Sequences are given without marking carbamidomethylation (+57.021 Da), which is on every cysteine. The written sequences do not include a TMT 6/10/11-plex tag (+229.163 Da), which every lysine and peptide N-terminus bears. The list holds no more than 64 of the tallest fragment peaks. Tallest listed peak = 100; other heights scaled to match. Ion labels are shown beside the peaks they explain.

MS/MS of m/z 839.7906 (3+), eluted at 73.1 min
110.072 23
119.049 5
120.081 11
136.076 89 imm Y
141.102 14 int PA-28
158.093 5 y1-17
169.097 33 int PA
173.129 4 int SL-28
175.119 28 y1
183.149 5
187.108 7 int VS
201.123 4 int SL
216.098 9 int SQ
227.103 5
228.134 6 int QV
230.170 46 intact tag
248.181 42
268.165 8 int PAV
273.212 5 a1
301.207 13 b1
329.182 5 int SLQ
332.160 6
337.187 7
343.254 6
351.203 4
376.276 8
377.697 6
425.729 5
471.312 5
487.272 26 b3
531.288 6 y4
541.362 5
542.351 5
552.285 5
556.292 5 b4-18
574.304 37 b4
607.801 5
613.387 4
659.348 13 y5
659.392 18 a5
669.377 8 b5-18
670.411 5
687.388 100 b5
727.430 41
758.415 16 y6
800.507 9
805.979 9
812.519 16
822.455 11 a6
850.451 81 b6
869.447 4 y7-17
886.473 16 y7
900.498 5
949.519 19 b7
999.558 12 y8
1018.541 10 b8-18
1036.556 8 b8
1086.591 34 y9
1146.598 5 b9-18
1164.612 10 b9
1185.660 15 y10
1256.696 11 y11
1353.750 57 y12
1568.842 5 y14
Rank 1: AADSLYVSQPAVSLQVQNLER
Match confidence: confident, 99%
PTMs: only the fixed ones
Share of listed intensity explained: 76%
Cleavages seen: 17 of 20
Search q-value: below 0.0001
Precursor neutral mass: 2516.350 Da
Order not fixed by the main ion series: A2-D3, N18-E20

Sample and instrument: Sample source (organism): Synechococcus elongatus PCC 7942 = FACHB-805. Sample details: strain: PCC 7942; method: TMT labelling, nanoLC-MS/MS Q Exactive HF-X, HCD DDA; mixed conditions: uninduced, 2 h induced, 4 h induced degron system (3 replicates each). Peptides were generated by digestion with trypsin.